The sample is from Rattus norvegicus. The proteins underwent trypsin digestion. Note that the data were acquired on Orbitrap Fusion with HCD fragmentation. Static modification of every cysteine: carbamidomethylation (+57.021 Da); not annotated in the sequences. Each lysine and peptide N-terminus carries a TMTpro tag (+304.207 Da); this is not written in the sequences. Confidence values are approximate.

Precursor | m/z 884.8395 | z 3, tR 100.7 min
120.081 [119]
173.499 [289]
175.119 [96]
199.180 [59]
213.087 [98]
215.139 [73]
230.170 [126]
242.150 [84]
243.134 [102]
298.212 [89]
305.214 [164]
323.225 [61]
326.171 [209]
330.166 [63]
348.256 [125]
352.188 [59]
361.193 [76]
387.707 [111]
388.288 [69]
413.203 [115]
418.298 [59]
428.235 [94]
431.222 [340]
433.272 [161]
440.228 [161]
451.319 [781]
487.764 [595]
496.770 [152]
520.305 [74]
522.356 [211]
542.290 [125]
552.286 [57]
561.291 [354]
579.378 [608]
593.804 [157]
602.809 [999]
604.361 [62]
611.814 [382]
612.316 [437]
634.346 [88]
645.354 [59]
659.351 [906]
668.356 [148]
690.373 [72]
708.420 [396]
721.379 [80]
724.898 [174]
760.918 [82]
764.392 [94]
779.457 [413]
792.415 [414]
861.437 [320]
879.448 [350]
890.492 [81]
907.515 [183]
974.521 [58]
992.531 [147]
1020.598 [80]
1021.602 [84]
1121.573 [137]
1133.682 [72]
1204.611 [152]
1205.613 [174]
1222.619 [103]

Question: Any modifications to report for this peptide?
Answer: No, none.

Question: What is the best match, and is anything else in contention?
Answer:
  QSNSASLETLLALLQAEGAK (near certain)

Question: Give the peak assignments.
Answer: 298.212 is int. LLA, 305.214 is cleaved tag, 330.166 is int. SLE, 433.272 is b1, 451.319 is y1, 520.305 is b2, 522.356 is y2, 579.378 is y3, 634.346 is b3, 708.420 is y4, 721.379 is b4, 779.457 is y5, 792.415 is b5, 861.437 is b6-H2O, 879.448 is b6, 890.492 is y6-NH3, 907.515 is y6, 974.521 is b7-H2O, 992.531 is b7, 1020.598 is y7, 1021.602 is y7 iso1, 1121.573 is b8, 1133.682 is y8, 1204.611 is b9-H2O, 1205.613 is b9-H2O iso1, 1222.619 is b9

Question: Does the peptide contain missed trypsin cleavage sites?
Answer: None.

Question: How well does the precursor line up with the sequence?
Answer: Against the calculated m/z of 884.8403, the error is -0.9 ppm.

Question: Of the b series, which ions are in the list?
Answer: b1, b2, b3, b4, b5, b6, b7, b8 and b9.